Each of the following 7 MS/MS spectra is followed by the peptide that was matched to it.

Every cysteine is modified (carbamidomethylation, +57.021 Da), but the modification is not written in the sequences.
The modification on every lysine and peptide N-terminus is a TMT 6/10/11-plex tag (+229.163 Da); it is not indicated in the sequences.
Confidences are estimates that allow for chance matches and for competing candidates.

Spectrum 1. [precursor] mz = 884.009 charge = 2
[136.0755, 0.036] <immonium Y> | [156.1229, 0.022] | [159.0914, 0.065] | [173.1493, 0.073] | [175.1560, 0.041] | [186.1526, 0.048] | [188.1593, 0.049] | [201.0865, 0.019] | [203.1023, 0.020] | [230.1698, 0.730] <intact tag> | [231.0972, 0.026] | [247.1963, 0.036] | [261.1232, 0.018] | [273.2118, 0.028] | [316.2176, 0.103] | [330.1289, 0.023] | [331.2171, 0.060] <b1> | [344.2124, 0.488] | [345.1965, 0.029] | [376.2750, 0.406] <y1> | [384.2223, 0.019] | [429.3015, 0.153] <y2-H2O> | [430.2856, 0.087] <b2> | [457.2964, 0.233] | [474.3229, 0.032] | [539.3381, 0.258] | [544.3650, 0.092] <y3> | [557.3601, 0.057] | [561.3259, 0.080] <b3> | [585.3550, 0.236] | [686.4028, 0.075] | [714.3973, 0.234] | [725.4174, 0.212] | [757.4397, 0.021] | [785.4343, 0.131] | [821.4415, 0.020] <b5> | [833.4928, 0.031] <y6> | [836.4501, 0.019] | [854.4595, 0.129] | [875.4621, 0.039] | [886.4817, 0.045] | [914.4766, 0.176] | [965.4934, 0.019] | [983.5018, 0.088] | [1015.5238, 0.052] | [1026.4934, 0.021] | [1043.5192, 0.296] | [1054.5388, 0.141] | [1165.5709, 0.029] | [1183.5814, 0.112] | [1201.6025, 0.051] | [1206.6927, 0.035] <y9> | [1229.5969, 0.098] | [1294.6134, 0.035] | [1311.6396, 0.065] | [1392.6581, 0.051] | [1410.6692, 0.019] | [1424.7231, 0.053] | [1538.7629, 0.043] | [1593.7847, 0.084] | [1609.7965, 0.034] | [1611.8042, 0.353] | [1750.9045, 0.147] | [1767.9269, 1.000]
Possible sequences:
1) TVMPYISTTPAK | very likely
Stretches of unproven order: P4-Y5, S7-T9, P10-A11

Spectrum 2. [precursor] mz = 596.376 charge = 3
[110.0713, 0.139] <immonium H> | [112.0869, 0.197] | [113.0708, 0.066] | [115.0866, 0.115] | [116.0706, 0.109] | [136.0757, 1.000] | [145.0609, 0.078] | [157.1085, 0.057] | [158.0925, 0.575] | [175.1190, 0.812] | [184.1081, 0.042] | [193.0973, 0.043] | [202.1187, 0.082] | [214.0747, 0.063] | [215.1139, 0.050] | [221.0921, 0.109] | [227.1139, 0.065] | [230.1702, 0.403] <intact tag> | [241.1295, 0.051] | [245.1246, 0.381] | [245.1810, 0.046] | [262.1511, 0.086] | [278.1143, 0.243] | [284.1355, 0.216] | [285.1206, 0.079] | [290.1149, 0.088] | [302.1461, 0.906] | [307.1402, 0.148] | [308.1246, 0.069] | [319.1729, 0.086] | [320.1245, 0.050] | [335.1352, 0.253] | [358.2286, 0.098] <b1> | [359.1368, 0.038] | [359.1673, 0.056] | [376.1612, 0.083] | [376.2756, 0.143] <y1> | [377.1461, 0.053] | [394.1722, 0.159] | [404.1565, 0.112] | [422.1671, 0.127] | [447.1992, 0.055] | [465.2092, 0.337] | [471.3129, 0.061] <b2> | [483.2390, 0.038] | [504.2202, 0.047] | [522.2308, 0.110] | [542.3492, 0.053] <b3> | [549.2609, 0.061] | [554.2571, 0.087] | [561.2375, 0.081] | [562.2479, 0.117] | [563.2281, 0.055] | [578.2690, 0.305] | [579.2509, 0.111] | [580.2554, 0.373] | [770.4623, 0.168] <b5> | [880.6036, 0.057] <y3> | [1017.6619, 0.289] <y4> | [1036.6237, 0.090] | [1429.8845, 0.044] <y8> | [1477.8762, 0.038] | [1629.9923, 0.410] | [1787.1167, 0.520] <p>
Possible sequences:
1) QLALDHFKK | very likely
Stretches of unproven order: L4-D5, F7-K8

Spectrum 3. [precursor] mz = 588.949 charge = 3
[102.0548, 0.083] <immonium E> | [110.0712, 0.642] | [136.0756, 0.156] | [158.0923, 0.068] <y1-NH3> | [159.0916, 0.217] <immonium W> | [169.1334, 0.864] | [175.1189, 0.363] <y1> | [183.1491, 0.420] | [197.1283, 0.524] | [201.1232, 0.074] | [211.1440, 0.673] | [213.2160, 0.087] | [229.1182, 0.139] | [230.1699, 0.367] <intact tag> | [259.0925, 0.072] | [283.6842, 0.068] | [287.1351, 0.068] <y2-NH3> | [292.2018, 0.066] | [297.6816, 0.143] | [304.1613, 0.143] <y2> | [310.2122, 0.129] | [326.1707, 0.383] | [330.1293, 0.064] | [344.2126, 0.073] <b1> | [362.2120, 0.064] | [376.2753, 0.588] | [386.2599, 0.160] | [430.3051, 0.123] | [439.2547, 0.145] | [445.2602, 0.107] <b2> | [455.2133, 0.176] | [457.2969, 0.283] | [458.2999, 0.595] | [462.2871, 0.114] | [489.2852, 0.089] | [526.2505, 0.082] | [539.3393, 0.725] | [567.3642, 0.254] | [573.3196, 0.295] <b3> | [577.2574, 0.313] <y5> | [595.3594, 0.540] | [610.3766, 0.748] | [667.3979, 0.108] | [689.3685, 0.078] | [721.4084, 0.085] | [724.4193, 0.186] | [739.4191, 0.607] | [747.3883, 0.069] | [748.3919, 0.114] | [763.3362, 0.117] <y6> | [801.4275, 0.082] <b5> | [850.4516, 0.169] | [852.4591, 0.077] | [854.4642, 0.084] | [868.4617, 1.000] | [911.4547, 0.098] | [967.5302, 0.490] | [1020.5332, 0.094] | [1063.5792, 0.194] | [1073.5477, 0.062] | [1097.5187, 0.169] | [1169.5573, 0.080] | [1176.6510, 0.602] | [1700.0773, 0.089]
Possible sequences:
1) NTQIDNSWGSEER | very likely
Stretches of unproven order: I4-D5, N6-S7, G9-E11

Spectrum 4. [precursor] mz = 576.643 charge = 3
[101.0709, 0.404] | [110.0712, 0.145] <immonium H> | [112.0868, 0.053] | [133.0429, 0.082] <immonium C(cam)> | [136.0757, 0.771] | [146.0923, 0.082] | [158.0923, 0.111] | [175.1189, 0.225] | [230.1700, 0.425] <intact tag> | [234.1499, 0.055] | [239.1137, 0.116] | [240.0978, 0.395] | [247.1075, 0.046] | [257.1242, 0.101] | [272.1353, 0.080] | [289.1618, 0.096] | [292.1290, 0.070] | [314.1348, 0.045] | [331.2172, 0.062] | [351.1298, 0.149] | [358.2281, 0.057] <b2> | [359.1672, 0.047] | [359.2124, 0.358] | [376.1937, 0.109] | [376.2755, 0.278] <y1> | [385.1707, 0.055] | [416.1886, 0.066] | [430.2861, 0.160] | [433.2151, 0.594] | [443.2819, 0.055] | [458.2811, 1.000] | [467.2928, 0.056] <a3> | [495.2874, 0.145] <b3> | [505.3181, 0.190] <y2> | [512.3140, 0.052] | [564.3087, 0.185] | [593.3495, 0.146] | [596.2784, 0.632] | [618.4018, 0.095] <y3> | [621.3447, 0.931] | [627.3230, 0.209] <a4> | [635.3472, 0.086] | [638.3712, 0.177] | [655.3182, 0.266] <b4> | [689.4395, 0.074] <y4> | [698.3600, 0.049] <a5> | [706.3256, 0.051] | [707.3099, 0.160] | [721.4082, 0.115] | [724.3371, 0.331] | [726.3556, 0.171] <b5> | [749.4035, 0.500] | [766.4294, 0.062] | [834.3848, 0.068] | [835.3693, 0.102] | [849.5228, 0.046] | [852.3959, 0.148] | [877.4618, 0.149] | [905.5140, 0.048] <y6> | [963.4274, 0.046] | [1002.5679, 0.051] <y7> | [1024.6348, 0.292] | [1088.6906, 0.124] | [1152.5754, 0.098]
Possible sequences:
1) AGHCAPSEAIEK | very likely
Stretches of unproven order: A1-G2, S7-E8

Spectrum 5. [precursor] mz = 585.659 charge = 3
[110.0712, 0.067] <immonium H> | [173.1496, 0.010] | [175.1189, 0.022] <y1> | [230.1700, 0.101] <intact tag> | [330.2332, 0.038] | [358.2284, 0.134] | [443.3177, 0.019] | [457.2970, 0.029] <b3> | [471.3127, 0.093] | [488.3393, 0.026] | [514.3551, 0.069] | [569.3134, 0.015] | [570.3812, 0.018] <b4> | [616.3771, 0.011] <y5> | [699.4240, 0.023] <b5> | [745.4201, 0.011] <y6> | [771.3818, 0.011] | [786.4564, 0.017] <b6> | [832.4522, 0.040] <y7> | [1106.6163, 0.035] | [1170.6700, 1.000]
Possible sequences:
1) VAGIESHSELQISR | very likely
Stretches of unproven order: V1-G3, L10-S13

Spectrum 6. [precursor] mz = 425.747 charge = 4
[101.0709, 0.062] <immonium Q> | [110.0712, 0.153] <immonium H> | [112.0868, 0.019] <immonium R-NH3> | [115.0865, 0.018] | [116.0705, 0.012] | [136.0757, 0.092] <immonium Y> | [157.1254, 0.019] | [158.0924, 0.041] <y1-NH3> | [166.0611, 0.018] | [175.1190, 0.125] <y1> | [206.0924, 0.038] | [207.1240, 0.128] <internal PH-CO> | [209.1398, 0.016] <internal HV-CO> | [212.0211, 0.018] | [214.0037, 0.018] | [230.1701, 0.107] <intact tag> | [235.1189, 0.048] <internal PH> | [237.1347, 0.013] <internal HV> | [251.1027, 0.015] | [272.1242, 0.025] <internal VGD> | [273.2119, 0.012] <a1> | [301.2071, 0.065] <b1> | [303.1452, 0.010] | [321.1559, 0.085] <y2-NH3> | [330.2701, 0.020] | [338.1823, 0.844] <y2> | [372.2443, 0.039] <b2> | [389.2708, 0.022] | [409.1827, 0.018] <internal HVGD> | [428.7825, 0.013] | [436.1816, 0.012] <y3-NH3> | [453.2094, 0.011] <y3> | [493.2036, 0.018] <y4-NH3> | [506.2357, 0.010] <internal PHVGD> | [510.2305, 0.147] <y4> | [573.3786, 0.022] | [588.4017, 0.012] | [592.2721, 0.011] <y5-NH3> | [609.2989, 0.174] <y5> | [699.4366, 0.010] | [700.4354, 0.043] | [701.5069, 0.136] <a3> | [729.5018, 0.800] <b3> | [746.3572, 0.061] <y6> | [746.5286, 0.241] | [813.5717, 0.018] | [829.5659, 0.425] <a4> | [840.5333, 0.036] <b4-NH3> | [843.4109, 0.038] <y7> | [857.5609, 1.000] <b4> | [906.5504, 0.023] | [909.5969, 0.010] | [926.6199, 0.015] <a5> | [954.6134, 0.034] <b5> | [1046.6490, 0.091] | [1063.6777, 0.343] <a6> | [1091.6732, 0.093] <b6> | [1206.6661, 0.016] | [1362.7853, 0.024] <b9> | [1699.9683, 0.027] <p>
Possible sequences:
1) AAKQPHVGDYR | near certain
Stretches of unproven order: none

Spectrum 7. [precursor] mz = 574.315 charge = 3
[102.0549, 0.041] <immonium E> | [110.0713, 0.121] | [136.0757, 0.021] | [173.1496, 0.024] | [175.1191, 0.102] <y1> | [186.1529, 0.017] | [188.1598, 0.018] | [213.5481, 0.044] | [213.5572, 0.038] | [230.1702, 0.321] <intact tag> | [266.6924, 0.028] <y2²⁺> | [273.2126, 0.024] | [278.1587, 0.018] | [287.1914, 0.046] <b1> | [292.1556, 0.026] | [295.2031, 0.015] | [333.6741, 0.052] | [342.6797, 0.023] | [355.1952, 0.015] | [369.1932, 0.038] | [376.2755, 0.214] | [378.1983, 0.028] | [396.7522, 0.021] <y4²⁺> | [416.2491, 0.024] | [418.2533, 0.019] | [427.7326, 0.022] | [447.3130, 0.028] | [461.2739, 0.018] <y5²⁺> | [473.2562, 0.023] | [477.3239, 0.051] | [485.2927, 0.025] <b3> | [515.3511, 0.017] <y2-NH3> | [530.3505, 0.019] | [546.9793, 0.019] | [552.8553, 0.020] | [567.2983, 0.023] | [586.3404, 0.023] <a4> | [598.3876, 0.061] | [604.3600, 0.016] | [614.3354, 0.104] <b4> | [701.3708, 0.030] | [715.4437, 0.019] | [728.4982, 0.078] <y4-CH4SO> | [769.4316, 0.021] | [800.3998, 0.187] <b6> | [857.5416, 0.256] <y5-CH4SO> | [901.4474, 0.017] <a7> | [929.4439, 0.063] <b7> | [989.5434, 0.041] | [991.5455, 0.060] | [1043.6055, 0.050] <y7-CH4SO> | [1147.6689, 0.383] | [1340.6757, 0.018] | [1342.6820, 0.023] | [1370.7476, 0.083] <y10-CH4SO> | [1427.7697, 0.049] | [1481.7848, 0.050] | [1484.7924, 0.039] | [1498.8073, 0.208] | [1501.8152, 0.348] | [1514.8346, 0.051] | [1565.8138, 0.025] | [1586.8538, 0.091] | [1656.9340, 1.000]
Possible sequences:
1) GPTEADELM[+15.9949]KR | very likely
Stretches of unproven order: P2-T3, A5-D6, L8-M9

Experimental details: Species: Homo sapiens. Digested with trypsin. Spectra were acquired on Q Exactive HF-X. Where isotope peaks gave a fragment's charge, it was converted to its singly charged m/z.